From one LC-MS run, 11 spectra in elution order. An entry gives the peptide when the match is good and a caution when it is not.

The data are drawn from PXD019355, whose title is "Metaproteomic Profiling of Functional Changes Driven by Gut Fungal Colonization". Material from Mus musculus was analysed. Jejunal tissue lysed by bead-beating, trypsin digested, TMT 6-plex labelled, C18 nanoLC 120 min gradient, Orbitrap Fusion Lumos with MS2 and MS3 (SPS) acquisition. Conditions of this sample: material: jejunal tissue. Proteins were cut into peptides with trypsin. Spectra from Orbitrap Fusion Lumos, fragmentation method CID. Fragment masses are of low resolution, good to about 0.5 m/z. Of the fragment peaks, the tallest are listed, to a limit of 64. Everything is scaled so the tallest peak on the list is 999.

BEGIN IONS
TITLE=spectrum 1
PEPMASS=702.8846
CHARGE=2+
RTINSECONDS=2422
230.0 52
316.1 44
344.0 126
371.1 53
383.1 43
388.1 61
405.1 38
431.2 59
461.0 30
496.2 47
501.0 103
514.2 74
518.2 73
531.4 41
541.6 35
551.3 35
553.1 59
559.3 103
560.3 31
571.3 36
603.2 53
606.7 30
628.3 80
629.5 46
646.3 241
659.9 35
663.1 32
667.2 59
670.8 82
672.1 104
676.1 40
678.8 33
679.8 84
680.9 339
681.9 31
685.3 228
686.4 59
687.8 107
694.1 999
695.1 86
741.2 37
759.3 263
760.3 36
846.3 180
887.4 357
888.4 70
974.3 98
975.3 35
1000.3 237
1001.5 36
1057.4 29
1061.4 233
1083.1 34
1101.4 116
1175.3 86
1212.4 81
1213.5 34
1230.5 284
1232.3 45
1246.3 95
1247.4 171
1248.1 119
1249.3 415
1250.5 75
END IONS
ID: (+229.16)-NSQSLQLTER
Confidence in the match: near certain, 99%
Annotated peaks: {"y3": 405.1, "y4": 518.2, "y7": 846.3, "y8": 974.3, "y9": 1061.4, "b1": 344.0, "b2": 431.2, "b3": 559.3, "b6": 887.4, "b7": 1000.3, "b8": 1101.4, "b9": 1230.5, "y3-NH3": 388.1, "y4-NH3": 501.0, "b9-H2O": 1212.4, "a1": 316.1, "b4-H2O or y5-H2O": 628.3, "b4 or y5": 646.3, "y6 or b5": 759.3, "precursor-H2O++": 694.1, "b3 iso1": 560.3, "b6 iso1": 888.4, "y8 iso1": 975.3}

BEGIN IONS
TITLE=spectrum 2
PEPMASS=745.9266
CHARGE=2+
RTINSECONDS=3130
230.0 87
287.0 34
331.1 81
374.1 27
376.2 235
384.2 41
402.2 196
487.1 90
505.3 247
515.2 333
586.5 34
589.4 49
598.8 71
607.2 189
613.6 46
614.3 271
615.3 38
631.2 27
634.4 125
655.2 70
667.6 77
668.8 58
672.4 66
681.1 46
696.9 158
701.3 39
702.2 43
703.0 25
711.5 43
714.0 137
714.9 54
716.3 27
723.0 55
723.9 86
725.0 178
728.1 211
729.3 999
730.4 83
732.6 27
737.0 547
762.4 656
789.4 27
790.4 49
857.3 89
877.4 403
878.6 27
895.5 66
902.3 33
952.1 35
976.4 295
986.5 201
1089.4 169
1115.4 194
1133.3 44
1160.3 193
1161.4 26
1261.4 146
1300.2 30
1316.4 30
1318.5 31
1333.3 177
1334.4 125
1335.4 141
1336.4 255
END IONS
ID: (+229.16)-TALVDQEEK(+229.16)
Confidence in the match: near certain, 99%
Annotated peaks: {"y1": 376.2, "y2": 505.3, "y3": 634.4, "y4": 762.4, "y5": 877.4, "y6": 976.4, "y7": 1089.4, "b1": 331.1, "b2": 402.2, "b3": 515.2, "b4": 614.3, "b5": 729.3, "b6": 857.3, "b7": 986.5, "b8": 1115.4, "b2-H2O": 384.2, "b5-H2O": 711.5, "a2": 374.1, "a5": 701.3, "y2-H2O or a3": 487.1, "precursor-H2O++": 737.0, "b4 iso1": 615.3, "b5 iso1": 730.4}

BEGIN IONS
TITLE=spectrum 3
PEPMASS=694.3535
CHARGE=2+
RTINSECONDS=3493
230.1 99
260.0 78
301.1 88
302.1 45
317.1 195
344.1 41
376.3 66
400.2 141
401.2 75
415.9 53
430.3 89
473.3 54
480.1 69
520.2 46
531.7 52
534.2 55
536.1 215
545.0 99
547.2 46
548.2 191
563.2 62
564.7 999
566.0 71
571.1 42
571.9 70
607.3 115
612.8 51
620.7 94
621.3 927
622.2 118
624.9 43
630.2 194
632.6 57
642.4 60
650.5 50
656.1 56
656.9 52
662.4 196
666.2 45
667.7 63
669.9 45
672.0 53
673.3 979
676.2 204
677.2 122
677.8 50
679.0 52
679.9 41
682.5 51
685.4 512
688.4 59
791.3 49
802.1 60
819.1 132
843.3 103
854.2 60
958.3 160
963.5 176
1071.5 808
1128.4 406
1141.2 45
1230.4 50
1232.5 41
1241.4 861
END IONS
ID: (+229.16)-NAGNEQDLGIQ
Confidence in the match: near certain, 99%
Annotated peaks: {"y2": 260.0, "y3": 317.1, "y4": 430.3, "y5": 545.0, "y6": 673.3, "b1": 344.1, "b6": 843.3, "b7": 958.3, "b8": 1071.5, "b9": 1128.4, "b10": 1241.4, "precursor-H2O++": 685.4}

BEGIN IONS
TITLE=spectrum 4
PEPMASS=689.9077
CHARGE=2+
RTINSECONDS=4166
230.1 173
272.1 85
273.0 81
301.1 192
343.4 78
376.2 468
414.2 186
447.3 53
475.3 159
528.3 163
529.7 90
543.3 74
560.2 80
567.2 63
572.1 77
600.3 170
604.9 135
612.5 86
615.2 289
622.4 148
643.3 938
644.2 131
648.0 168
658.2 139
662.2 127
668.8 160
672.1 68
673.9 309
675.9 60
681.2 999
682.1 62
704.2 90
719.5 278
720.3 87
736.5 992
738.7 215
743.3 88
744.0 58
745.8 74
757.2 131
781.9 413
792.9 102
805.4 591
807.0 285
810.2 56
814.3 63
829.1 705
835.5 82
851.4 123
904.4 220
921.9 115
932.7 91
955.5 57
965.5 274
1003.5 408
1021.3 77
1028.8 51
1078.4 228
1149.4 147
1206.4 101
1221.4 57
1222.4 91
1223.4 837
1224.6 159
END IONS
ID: (+229.16)-ALNDNFVK(+229.16)
Confidence in the match: near certain, 99%
Annotated peaks: {"y1": 376.2, "y2": 475.3, "y3": 622.4, "y4": 736.5, "y5": 851.4, "y6": 965.5, "y7": 1078.4, "b1": 301.1, "b2": 414.2, "b3": 528.3, "b4": 643.3, "b5": 757.2, "b6": 904.4, "b7": 1003.5, "precursor-H2O++": 681.2, "b4 iso1": 644.2}

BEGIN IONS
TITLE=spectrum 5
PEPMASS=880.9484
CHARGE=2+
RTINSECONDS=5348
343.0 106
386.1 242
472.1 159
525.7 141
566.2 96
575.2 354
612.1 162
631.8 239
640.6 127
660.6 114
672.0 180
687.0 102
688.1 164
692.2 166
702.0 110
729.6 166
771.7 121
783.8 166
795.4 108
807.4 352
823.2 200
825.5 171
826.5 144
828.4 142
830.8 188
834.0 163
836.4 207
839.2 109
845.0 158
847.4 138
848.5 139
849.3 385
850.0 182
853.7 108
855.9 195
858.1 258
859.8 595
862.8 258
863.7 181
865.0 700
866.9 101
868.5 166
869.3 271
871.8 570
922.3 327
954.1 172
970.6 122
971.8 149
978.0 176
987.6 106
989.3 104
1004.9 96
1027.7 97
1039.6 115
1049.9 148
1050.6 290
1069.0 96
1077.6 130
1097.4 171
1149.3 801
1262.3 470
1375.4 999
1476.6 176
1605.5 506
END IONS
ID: (+229.16)-IEGYDDQVLITEH
Confidence in the match: near certain, 99%
Annotated peaks: {"y3": 386.1, "y5": 612.1, "y7": 839.2, "y8": 954.1, "b1": 343.0, "b2": 472.1, "b4": 692.2, "b5": 807.4, "b6": 922.3, "b8": 1149.3, "b9": 1262.3, "b10": 1375.4, "b11": 1476.6, "b12": 1605.5, "precursor-H2O++": 871.8}

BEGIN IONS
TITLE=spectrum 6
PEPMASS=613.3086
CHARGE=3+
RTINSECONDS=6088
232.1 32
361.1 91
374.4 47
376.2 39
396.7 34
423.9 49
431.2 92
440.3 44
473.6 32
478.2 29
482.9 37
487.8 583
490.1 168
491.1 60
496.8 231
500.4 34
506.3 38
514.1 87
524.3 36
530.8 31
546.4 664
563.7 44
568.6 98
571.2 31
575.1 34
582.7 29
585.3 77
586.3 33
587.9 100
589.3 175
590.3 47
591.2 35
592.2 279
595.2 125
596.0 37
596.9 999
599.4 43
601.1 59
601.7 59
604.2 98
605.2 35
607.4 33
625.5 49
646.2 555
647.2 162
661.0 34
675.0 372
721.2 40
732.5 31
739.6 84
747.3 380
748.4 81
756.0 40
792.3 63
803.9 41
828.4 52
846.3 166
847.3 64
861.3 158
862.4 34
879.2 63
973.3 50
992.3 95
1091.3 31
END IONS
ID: (+229.16)-DDNFASIVTGVEEGR
Confidence in the match: near certain, 99%
Annotated peaks: {"y2": 232.1, "y3": 361.1, "y4": 490.1, "y5": 589.3, "y6": 646.2, "y8": 846.3, "y8++": 423.9, "b4": 721.2, "b5": 792.3, "b6": 879.2, "b7": 992.3, "b7++": 496.8, "b8++": 546.4, "b9++": 596.9, "b11++": 675.0, "b12++": 739.6, "b13++": 803.9, "y5-H2O": 571.2, "b6-H2O": 861.3, "b7-H2O++": 487.8, "b9-H2O++": 587.9, "y7 or y14++": 747.3, "y4 iso1": 491.1, "y5 iso1": 590.3, "y6 iso1": 647.2, "y8 iso1": 847.3, "b6-H2O iso1": 862.4}

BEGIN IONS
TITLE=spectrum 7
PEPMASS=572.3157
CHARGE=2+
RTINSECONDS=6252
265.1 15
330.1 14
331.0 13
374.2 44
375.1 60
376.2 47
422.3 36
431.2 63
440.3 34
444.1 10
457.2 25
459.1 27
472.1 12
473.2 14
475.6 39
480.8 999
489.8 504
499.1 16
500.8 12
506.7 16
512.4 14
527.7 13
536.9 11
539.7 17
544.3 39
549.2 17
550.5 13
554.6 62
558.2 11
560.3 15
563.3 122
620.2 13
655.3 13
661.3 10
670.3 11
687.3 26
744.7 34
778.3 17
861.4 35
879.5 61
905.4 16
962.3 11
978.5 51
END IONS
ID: (+229.16)-GIGYGTTVF
Confidence in the match: very likely, 90%
Annotated peaks: {"y6": 687.3, "b3": 457.2, "b7": 879.5, "b8": 978.5, "b3-NH3": 440.3, "b7-H2O": 861.4, "precursor-H2O++": 563.3}

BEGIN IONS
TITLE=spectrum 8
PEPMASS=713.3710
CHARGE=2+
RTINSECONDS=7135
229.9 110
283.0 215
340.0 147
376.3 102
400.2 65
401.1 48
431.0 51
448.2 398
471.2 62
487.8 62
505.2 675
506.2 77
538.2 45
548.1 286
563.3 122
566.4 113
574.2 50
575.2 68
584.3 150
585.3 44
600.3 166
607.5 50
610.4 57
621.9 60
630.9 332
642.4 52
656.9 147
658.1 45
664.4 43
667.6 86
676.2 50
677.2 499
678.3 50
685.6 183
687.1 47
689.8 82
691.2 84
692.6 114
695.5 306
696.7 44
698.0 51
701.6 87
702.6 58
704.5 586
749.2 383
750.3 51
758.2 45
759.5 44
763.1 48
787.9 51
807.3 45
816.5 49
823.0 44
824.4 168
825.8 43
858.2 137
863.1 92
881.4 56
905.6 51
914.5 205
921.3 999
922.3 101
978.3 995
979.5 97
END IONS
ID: (+229.16)-VAYNPFGPGQF
Confidence in the match: near certain, 98%
Annotated peaks: {"y4": 448.2, "y5": 505.2, "y7": 749.2, "y8": 863.1, "b2": 400.2, "b3": 563.3, "b4": 677.2, "b6": 921.3, "b7": 978.3, "precursor-H2O++": 704.5, "y5 iso1": 506.2, "b4 iso1": 678.3, "y7 iso1": 750.3, "b6 iso1": 922.3, "b7 iso1": 979.5}

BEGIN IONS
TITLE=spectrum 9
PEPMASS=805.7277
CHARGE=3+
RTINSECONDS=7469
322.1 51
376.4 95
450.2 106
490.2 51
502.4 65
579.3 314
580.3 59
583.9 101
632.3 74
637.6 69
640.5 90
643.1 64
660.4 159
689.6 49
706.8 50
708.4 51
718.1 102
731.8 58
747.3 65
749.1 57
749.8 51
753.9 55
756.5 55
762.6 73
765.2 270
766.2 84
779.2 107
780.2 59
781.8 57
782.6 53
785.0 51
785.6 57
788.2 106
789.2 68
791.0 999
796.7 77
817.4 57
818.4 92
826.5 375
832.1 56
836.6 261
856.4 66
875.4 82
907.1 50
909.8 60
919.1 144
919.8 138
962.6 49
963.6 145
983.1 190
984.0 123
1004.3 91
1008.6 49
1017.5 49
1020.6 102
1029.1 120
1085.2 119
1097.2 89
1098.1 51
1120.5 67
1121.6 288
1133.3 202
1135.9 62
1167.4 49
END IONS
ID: (+229.16)-ETVNGSWYIQDLC(+57.02)EMLAR at M+1
Confidence in the match: likely, 65%
Could also be: anything else, long shot, 35%
Annotated peaks: {"y4": 490.2, "y6": 779.2, "b6": 817.4, "b8++": 583.9, "b9++": 640.5, "b12++": 818.4, "b16++": 1085.2, "b17++": 1120.5, "y7-NH3": 875.4, "y6 iso1": 780.2}

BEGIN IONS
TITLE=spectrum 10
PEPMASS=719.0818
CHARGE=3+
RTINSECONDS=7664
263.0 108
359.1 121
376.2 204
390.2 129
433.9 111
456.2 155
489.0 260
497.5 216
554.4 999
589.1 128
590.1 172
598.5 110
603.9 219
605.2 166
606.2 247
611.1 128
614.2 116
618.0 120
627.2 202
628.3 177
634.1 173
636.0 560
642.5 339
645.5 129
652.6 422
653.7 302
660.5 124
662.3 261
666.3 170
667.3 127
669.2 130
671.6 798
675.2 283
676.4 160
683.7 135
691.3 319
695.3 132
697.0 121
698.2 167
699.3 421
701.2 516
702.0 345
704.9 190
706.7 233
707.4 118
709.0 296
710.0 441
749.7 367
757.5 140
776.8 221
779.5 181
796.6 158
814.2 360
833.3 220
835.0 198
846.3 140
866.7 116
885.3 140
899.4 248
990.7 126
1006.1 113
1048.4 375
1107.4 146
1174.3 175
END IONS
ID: (+229.16)-LLPILSQIYADGPGEALR
Confidence in the match: near certain, 99%
Annotated peaks: {"y3": 359.1, "y6": 642.5, "y7": 699.3, "y8": 814.2, "y9": 885.3, "y10": 1048.4, "y12++": 645.5, "b2": 456.2, "b4": 666.3, "b5": 779.5, "b8": 1107.4, "b8++": 554.4, "b9++": 636.0, "b10++": 671.6, "b12++": 757.5}

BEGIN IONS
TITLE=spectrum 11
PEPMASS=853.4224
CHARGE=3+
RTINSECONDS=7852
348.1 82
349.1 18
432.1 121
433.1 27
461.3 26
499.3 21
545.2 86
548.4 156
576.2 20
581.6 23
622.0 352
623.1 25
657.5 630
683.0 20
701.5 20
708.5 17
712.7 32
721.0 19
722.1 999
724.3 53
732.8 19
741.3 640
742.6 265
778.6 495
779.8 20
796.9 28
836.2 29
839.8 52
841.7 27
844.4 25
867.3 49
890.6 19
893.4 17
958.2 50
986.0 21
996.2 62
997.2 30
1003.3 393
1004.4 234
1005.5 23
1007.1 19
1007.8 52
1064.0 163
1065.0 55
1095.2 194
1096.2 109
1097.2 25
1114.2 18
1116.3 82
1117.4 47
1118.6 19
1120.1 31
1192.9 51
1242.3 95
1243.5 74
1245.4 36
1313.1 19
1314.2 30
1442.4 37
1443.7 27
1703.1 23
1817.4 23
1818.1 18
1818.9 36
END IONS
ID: (+229.16)-DEETYEVFAELFDPVIQER
Confidence in the match: near certain, 99%
Annotated peaks: {"y3": 432.1, "y4": 545.2, "y6": 741.3, "y8": 1003.3, "y9": 1116.3, "y10": 1245.4, "b5": 867.3, "b6": 996.2, "b7": 1095.2, "b7++": 548.4, "b8": 1242.3, "b8++": 622.0, "b9++": 657.5, "b10": 1442.4, "b10++": 722.1, "b11++": 778.6, "b16++": 1064.0, "b10-H2O++": 712.7, "y3 iso1": 433.1, "b6 iso1": 997.2, "y8 iso1": 1004.4, "b7 iso1": 1096.2, "y9 iso1": 1117.4}